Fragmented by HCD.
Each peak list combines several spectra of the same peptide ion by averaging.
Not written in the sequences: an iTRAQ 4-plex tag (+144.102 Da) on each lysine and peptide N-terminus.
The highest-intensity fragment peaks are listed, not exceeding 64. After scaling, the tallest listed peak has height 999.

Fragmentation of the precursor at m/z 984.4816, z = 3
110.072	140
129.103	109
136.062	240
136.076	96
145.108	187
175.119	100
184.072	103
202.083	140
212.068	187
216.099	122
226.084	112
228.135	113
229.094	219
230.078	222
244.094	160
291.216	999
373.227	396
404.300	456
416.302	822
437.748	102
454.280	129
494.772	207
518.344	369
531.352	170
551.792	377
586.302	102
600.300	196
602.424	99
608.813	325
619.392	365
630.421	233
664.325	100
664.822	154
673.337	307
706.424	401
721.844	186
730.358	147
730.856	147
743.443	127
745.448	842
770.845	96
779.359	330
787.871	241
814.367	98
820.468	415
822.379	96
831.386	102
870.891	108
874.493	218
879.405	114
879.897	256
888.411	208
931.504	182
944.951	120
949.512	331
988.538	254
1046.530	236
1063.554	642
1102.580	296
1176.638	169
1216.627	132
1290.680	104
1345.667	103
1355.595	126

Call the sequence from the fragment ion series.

The precursor m/z of 984.4816 at charge 3+ translates to a neutral mass of 2950.423 Da.

y series read C-terminus first; origin at water plus a proton (19.018):
y1 291.216: +272.198 = K(+144.10)
y2 404.300: +113.084 = L/I
y3 518.344: +114.044 = N
y4 619.392: +101.048 = T
y5 706.424: +87.032 = S
y6 820.468: +114.044 = N
y7 949.512: +129.044 = E
y8 1063.554: +114.042 = N
y9 1176.638: +113.084 = L/I
y10 1290.680: +114.042 = N
MH+ minus the last y ion: 1660.75 = a gap, not read here

From a start of one proton (1.007), the b ions read from the N-terminal end:
b2 531.352: +530.345 = possibly K(+144.10) + N, after taking off the terminal +144.10
b3 630.421: +99.069 = V
b4 745.448: +115.027 = D
b5 874.493: +129.045 = E
b6 988.538: +114.045 = N
b7 1102.580: +114.042 = N
b8 1216.627: +114.047 = N
b9 1345.667: +129.040 = E

Across the two ladders, b 1345.667 to the complement of y 1290.680: 316.09 = a gap, not read here

Together the steps give <530.345>VDENNNE<316.09>NLNENSTNLK, with each open stretch written as its mass. Each L may be isoleucine.

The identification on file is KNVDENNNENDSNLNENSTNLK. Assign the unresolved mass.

530.345: (itraq4)-K(itraq4)N, 530.342 by calculation
316.09: NDS, 316.102 by calculation
Its calculated mass is 2950.423 Da, and the precursor gives 2950.423.

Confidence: confident
Ions assigned:
145.108: intact tag
184.072: internal SN-H2O
202.083: internal SN
216.099: internal TN
226.084: internal EN-H2O
228.135: internal NL
229.094: internal NN
230.078: internal ND
244.094: internal EN
291.216: y1
373.227: b4^2+
404.300: y2
437.748: b5^2+
494.772: b6^2+
518.344: y3
531.352: b2
551.792: b7^2+
600.300: b8-NH3^2+
602.424: a3
608.813: b8^2+
619.392: y4
630.421: b3
664.325: b9-H2O^2+
664.822: b9-NH3^2+
673.337: b9^2+
706.424: y5
721.844: b10-NH3^2+
730.358: b10^2+
730.856: b10^2+ isotope
745.448: b4
779.359: b11-NH3^2+
787.871: b11^2+
820.468: y6
822.379: b12-H2O^2+
831.386: b12^2+
874.493: b5
879.405: b13-H2O^2+
879.897: b13-NH3^2+
888.411: b13^2+
931.504: y7-H2O
944.951: b14^2+
949.512: y7
988.538: b6
1046.530: y8-NH3
1063.554: y8
1102.580: b7
1176.638: y9
1216.627: b8
1290.680: y10
1345.667: b9